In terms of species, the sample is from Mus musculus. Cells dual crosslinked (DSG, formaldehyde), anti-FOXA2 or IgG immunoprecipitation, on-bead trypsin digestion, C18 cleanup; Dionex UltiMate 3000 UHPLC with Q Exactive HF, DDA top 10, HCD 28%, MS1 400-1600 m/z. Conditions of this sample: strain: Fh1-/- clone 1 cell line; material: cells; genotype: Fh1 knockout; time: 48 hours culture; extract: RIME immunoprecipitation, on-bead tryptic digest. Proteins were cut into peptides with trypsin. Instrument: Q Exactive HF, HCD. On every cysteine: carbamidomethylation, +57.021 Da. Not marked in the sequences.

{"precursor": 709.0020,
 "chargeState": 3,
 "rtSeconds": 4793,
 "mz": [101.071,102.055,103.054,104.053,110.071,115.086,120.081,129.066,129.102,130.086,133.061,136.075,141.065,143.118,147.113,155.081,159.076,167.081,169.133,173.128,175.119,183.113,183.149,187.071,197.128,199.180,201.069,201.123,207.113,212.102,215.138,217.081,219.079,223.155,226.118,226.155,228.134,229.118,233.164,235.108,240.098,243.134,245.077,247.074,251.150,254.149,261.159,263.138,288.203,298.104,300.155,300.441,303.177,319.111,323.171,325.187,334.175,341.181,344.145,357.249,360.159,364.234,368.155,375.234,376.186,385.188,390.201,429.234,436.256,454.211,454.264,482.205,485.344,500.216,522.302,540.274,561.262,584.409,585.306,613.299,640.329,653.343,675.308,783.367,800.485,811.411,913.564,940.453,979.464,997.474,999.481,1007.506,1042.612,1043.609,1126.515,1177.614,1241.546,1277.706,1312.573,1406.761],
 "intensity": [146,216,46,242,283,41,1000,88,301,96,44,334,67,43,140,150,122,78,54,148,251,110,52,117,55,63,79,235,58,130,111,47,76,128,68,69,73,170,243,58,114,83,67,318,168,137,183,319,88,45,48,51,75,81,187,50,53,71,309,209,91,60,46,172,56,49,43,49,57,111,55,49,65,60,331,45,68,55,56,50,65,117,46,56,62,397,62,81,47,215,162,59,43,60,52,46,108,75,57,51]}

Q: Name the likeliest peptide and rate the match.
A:
1) MDLPGVSIADEGETGMFSLR, probability 99%

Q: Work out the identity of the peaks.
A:
immonium E 102.055
immonium M 104.053
immonium F 120.081
y1+ 175.119
a2+ 219.079
b2+ 247.074
PGV internal 254.149
y2+ 288.203
IAD internal 300.155
PGVS internal 341.181
b3+ 360.159
y3+ 375.234
PGVSI internal 454.264
y4+ 522.302
a6+ 585.306
b6+ 613.299
y5+ 653.343
y7+ 811.411
y8+ 940.453
y9-H2O+ 979.464
y9+ 997.474
b10+ 999.481
y10+ 1126.515
y11+ 1241.546
y12+ 1312.573
Apparently also in the isolation window: LDDLFLESFEITDVKPLK/3 at m/z 708.05, with y1+ 147.113, b2+ 229.118, b3+ 344.145, y3+ 357.249, y4+ 485.344, y5+ 584.409, y7+ 800.485, y8+ 913.564, y9+ 1042.612